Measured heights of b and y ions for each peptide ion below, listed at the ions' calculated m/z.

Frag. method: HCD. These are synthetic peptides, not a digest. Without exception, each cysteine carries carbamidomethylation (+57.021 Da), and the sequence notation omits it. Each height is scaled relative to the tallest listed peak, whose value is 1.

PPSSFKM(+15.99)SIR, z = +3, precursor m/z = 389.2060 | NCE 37
175.119 | 1.00 "y1",
195.113 | 0.05 "b2",
282.145 | 0.09 "b3",
288.203 | 0.26 "y2",
325.686 | 0.04 "y5++",
369.177 | 0.20 "b4",
375.235 | 0.68 "y3",
442.737 | 0.04 "y7++",
486.253 | 0.04 "y8++",
522.270 | 0.20 "y4",
644.340 | 0.04 "b6",
650.365 | 0.12 "y5",
797.434 | 0.04 "y6",
884.466 | 0.05 "y7",
971.498 | 0.11 "y8"

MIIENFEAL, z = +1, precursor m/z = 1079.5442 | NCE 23
245.132 | 0.14 "b2",
358.216 | 0.10 "b3",
487.258 | 0.21 "b4",
593.293 | 0.19 "y5",
601.301 | 0.39 "b5",
722.336 | 0.24 "y6",
748.370 | 0.90 "b6",
877.412 | 1.00 "b7",
948.450 | 0.98 "b8"

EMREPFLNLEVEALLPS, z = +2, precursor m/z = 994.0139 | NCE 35
203.103 | 1.00 "y2",
261.090 | 0.01 "b2",
316.187 | 0.06 "y3",
417.191 | 0.06 "b3",
509.245 | 0.16 "b8++",
546.234 | 0.08 "b4",
565.787 | 0.22 "b9++",
630.308 | 0.17 "b10++",
643.287 | 0.01 "b5",
679.842 | 0.04 "b11++",
744.364 | 0.02 "b12++",
779.882 | 0.01 "b13++",
790.355 | 0.08 "b6",
857.461 | 0.01 "y8",
903.439 | 0.13 "b7",
1017.482 | 0.21 "b8",
1130.566 | 0.11 "b9",
1259.609 | 0.23 "b10",
1358.677 | 0.03 "b11",
1487.720 | 0.05 "b12",
1558.757 | 0.06 "b13",
1671.841 | 0.04 "b14",
1784.925 | 0.02 "b15"

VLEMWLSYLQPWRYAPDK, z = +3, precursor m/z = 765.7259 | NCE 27
147.113 | 0.05 "y1",
213.160 | 0.47 "b2",
342.202 | 0.36 "b3",
359.193 | 0.25 "y3",
430.230 | 0.03 "y4",
473.243 | 0.07 "b4",
516.767 | 0.08 "y8++",
580.796 | 0.04 "y9++",
637.338 | 0.06 "y10++",
659.322 | 0.08 "b5",
718.870 | 0.14 "y11++",
762.386 | 0.58 "y12++",
772.406 | 0.04 "b6",
818.928 | 0.63 "y13++",
911.967 | 0.67 "y14++",
968.993 | 0.02 "b15++",
977.488 | 0.51 "y15++",
1032.526 | 0.23 "y8",
1042.009 | 1.00 "y16++",
1098.551 | 0.19 "y17++",
1160.585 | 0.06 "y9",
1273.669 | 0.03 "y10",
1523.764 | 0.04 "y12",
1636.848 | 0.02 "y13"

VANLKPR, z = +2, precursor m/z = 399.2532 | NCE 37
171.113 | 0.41 "b2",
175.119 | 0.65 "y1",
257.179 | 0.06 "y4++",
272.172 | 0.92 "y2",
285.156 | 0.10 "b3",
314.200 | 0.34 "y5++",
349.719 | 0.24 "y6++",
400.267 | 0.82 "y3",
513.351 | 0.72 "y4",
627.394 | 1.00 "y5",
698.431 | 0.77 "y6"

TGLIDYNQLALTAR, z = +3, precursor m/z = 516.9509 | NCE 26
159.076 | 0.09 "b2",
175.119 | 0.07 "y1",
272.160 | 0.23 "b3",
347.204 | 0.04 "y3",
385.245 | 0.13 "b4",
460.288 | 0.35 "y4",
500.271 | 0.13 "b5",
531.325 | 1.00 "y5",
644.409 | 0.29 "y6",
663.335 | 0.10 "b6",
772.468 | 0.06 "y7",
777.378 | 0.05 "b7",
905.436 | 0.32 "b8",
1018.520 | 0.06 "b9"

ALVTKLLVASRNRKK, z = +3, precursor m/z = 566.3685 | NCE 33
147.113 | 0.36 "y1",
185.128 | 0.33 "b2",
275.208 | 0.03 "y2",
284.197 | 0.05 "b3",
536.341 | 0.11 "y9++",
592.883 | 0.32 "y10++",
656.930 | 0.29 "y11++",
707.454 | 1.00 "y12++",
756.988 | 0.68 "y13++"